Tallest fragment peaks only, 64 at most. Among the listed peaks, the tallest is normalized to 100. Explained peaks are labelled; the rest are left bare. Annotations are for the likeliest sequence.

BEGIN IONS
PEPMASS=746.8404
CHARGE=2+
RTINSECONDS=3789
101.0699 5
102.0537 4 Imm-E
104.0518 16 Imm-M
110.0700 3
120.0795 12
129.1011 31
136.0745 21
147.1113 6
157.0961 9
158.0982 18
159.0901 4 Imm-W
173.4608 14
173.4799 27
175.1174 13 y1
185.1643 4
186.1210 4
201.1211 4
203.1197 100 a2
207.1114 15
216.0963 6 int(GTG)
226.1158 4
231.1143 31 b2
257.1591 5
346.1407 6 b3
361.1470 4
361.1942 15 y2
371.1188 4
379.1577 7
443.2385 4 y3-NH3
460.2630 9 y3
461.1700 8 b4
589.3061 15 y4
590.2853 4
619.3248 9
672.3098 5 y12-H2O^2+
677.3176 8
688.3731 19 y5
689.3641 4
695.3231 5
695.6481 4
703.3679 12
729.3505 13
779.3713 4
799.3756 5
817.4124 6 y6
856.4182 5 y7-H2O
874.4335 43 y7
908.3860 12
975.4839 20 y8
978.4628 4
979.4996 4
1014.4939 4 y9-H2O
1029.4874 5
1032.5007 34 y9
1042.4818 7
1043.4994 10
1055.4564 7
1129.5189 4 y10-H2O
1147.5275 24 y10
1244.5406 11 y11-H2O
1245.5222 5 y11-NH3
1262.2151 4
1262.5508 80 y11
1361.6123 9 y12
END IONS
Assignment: MVDDGTGEVEVWR, 0.99
Monoisotopic mass: 1491.6664 Da; Intensity explained: 61%; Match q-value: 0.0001

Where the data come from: Organism(s): Labeo rohita. Conditions of this sample: material: intestine tissue; treatment: vehicle (PBS injection); time: 48 hours post infection. Enzyme used for proteolysis: trypsin. Which instrument and fragmentation? Orbitrap Fusion and HCD.